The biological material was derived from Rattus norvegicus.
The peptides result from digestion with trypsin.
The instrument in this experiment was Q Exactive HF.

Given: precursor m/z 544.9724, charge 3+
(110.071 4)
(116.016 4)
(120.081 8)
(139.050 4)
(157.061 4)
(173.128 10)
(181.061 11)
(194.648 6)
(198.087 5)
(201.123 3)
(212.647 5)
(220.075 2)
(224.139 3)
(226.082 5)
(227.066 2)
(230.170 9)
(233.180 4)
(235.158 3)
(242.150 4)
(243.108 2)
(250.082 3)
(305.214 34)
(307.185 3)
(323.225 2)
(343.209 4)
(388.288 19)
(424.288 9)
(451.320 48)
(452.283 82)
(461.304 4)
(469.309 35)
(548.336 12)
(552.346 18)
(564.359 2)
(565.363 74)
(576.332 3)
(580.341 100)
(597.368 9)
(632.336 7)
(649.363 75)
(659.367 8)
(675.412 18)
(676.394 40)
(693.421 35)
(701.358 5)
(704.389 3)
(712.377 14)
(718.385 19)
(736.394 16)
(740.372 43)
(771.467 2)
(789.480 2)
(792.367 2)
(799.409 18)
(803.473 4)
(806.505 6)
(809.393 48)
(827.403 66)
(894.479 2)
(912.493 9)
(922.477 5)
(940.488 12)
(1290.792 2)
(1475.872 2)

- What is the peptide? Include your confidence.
  [TMTpro]-FQC[Carbamidomethyl]SLQNK[TMTpro] (confidence 99%)

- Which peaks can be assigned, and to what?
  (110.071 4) [?]
(116.016 4) [?]
(120.081 8) [imm. F]
(139.050 4) [?]
(157.061 4) [?]
(173.128 10) [SL-CO internal]
(181.061 11) [?]
(194.648 6) [?]
(198.087 5) [?]
(201.123 3) [SL internal]
(212.647 5) [?]
(220.075 2) [?]
(224.139 3) [?]
(226.082 5) [?]
(227.066 2) [?]
(230.170 9) [?]
(233.180 4) [?]
(235.158 3) [?]
(242.150 4) [LQ internal]
(243.108 2) [QN internal]
(250.082 3) [?]
(305.214 34) [tag ion]
(307.185 3) [?]
(323.225 2) [?]
(343.209 4) [?]
(388.288 19) [?]
(424.288 9) [a1]
(451.320 48) [y1]
(452.283 82) [b1]
(461.304 4) [?]
(469.309 35) [?]
(548.336 12) [y2-NH3]
(552.346 18) [a2]
(564.359 2) [?]
(565.363 74) [y2]
(576.332 3) [?]
(580.341 100) [b2]
(597.368 9) [?]
(632.336 7) [?]
(649.363 75) [?]
(659.367 8) [?]
(675.412 18) [y3-H2O]
(676.394 40) [y3-NH3]
(693.421 35) [y3]
(701.358 5) [?]
(704.389 3) [?]
(712.377 14) [a3]
(718.385 19) [?]
(736.394 16) [?]
(740.372 43) [b3]
(771.467 2) [?]
(789.480 2) [y4-NH3]
(792.367 2) [?]
(799.409 18) [a4]
(803.473 4) [?]
(806.505 6) [y4]
(809.393 48) [b4-H2O]
(827.403 66) [b4]
(894.479 2) [?]
(912.493 9) [a5]
(922.477 5) [b5-H2O]
(940.488 12) [b5]
(1290.792 2) [?]
(1475.872 2) [?]

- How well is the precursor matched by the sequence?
  The error is +0.2 ppm relative to the theoretical m/z of 544.9723.

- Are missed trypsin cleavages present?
  No site was missed.